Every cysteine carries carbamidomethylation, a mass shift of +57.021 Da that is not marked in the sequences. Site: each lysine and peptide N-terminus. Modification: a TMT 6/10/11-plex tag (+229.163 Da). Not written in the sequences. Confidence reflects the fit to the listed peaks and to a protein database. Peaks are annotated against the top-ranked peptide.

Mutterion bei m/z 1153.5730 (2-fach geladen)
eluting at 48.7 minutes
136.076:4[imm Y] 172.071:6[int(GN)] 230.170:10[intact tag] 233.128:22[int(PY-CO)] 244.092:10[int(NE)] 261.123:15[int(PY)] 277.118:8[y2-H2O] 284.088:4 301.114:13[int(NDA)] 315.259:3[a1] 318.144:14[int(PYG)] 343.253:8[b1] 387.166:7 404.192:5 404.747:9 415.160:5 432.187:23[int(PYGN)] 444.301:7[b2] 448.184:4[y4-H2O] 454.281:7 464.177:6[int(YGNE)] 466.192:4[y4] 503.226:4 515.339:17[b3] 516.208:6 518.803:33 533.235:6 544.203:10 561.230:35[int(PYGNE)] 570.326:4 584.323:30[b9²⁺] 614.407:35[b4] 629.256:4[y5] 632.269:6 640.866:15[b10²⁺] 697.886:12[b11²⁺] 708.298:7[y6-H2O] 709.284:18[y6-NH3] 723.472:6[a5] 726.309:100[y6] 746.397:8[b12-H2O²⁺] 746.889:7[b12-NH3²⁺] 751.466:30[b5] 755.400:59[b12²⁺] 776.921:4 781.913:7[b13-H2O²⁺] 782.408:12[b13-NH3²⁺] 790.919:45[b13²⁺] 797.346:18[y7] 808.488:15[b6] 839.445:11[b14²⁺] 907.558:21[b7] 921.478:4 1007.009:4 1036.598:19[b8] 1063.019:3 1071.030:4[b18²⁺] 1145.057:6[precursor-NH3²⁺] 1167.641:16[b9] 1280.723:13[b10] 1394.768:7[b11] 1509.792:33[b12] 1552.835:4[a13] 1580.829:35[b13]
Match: LTAVHGVEMLNDAPYGNEF
ID confidence: 0.99
Formula: C100[13C]4H157N24[15N]O32S
Share of listed intensity explained: 87%
Source protein: Probable glycine dehydrogenase (decarboxylating) subunit 1 (gcvPA, A0A6P1ZF21)
Measured neutral mass: 2305.131 Da
Termini: one end was not made by the enzyme

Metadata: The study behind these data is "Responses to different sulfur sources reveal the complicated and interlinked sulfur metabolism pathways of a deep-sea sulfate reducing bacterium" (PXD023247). Source organism: Oceanidesulfovibrio marinus. Conditions of this sample: run type: fraction series; strain: CS1; material: cells. Peptides were generated by digestion with trypsin. The fragmentation method was HCD, and the measurements were made on Q Exactive Plus.